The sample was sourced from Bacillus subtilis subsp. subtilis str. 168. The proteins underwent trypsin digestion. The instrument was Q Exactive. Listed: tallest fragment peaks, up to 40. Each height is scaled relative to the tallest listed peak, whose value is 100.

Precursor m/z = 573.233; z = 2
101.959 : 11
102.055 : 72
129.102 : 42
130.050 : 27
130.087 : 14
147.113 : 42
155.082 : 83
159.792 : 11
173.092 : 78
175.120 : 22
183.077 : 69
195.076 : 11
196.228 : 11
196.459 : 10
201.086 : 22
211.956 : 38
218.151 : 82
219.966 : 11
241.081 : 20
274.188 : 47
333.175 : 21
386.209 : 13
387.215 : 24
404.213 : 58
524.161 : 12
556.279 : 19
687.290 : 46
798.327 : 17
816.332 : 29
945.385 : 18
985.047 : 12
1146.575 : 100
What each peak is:
y2 218.151
a2 173.092
a1 102.055
b2-H2O 183.077
y4 404.213
y7 687.290
y1 147.113
y1-H2O 129.102
y8 816.332
b2 201.086
y3 333.175
y9 945.385
y8-H2O 798.327
y1-NH3 130.087
y4-H2O 386.209
Candidate: EAEEN(-17.03)ADADAK (70%); another sequence or form (30%)
Observed mass: 1144.451 Da